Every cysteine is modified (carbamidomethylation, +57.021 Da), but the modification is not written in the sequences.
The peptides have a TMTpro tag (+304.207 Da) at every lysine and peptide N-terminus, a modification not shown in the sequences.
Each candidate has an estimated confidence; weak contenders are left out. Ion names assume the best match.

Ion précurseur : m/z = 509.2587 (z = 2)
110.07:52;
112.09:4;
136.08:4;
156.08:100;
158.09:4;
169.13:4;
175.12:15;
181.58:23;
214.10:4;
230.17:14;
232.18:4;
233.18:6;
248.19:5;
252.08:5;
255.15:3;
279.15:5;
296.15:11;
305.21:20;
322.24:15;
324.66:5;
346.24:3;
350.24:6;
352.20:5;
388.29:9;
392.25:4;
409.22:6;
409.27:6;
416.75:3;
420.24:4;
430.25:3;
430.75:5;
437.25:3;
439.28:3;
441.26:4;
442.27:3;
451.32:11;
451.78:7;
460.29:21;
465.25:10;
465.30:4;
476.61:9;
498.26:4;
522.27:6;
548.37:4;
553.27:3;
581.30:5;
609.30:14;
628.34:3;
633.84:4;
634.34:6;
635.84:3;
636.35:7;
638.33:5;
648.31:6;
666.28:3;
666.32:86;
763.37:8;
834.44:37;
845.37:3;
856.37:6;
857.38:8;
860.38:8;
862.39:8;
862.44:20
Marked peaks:
- y1+, 156.08
- b4+, 666.32
- immonium H, 110.07
- a6+, 834.44
- b6+, 862.44
- whole tag, 305.21
- b3+, 609.30
- b1+, 465.25
- b5+, 763.37
- y4+, 409.22
- b2+, 522.27
- b4-H2O+, 648.31
- a3+, 581.30
- a4+, 638.33
- y3+, 352.20
- a1+, 437.25
- y2+, 255.15
- y6+, 553.27
Best match: CGSGPVH
Estimated confidence: 98%
Chemical formula: C36[13C]7H69N11[15N]2O13S; Monoisotopic mass: 1016.5034 Da; Share of listed intensity explained: 57%; Species: Mus musculus

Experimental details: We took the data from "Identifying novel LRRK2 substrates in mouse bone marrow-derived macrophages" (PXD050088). Sample from Mus musculus. The sample: material: bone marrow-derived macrophages. Digestion: trypsin. Recorded with HCD fragmentation (instrument: Orbitrap Eclipse).